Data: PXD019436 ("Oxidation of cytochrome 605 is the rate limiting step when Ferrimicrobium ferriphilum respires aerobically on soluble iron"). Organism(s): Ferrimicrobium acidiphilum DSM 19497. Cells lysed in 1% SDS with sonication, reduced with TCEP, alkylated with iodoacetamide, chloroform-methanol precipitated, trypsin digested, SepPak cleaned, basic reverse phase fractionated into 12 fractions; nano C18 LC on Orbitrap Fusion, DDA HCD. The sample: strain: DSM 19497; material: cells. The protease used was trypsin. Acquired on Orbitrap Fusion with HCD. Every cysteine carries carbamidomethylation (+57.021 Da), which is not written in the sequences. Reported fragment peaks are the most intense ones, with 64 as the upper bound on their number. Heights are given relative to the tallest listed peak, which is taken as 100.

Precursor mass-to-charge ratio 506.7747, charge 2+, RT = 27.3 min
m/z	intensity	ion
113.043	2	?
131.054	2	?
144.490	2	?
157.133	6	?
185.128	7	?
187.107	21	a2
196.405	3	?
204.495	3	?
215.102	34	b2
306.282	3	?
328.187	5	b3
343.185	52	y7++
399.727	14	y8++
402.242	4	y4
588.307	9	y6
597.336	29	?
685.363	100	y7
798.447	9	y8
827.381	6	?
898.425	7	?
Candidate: DVLPGEAGVR (fairly high)
Modifications: none
Bond coverage: 4 of 9
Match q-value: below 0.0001
Protein match: Histidine--tRNA ligase (hisS, A0A0D8FTV4)
Residues: 12-21
Observed mass: 1011.535 Da
Stretches of unproven order: D1-V2, G5-E6, A7-R10